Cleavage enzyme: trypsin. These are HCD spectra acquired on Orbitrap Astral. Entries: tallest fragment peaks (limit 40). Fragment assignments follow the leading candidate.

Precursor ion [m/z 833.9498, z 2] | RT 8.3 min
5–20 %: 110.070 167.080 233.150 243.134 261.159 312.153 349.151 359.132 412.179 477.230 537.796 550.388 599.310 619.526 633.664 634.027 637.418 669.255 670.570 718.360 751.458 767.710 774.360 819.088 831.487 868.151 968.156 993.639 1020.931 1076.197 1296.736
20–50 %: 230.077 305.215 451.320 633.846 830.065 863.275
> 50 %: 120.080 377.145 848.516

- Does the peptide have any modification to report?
  Yes, report a TMTpro tag on K12.

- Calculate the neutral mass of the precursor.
  Taking the proton mass 1.00728 off the m/z and then multiplying by 2 gives 1665.885 Da.

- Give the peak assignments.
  [(848.516, "y5"), (120.080, "imm(F)"), (377.145, "b3"), (230.077, "b2"), (451.320, "y1"), (305.215, "cleaved tag"), (831.487, "y5-NH3"), (349.151, "a3"), (637.418, "y3"), (261.159, "int FI"), (477.230, "int FIES"), (550.388, "y2"), (751.458, "y4"), (243.134, "int IE"), (359.132, "b3-H2O")]

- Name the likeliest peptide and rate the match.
    NDFIESLPNSVK[TMTpro] (0.99)

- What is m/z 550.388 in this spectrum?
  You are looking at y2 at m/z 550.388, which corresponds to the last 2 residues (VK), charge 1+.